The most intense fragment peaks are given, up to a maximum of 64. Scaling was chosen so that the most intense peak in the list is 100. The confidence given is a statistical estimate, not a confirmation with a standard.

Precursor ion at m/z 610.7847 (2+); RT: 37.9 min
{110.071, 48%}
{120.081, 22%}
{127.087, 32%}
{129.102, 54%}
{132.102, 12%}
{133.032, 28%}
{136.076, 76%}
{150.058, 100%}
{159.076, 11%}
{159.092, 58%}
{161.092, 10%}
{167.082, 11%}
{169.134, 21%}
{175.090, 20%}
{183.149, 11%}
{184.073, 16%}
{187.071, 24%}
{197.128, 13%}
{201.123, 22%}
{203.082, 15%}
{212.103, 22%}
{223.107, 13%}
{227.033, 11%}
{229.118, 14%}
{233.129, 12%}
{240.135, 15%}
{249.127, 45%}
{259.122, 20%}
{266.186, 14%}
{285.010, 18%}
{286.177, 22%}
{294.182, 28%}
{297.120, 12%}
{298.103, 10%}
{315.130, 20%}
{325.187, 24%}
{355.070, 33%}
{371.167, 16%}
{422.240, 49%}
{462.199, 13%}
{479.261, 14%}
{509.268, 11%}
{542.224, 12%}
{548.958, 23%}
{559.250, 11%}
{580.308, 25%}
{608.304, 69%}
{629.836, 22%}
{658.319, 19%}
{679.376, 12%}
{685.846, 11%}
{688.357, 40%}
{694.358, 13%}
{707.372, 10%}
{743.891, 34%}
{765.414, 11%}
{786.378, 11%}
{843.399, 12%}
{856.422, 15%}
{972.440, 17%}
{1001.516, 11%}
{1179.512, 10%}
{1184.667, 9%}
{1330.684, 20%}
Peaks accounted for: 136.076: immonium Y, 150.058: y1, 223.107: a2, 249.127: y2, 294.182: internal PPV, 297.120: internal QGE-H2O, 315.130: internal QGE, 325.187: internal PVQ, 422.240: internal PPVQ, 462.199: b4, 479.261: internal PPVQG, 542.224: b5-NH3, 559.250: b5, 608.304: internal PPVQGE, 658.319: b6, 786.378: b7, 843.399: b8, 856.422: y8, 972.440: b9
Match: YSNPPVQGEVM (confidence 99%)
Elemental formula: C53H81N13O18S
Monoisotopic mass: 1219.5543 Da
Intensity explained: 38%
Bonds covered: 8 of 10
Protein: Y-box-binding protein 1 (YBX1, P67809)
Species: Homo sapiens

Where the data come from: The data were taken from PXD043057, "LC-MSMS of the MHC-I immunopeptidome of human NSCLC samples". Species of origin: Homo sapiens. Sample conditions: material: lung tumor tissue; clinical group: non-small cell lung carcinoma; extract: MHC class I immunoprecipitation (W6/32), eluted peptides. A protease was not used on the sample before the peptides were measured. Measured on orbitrap.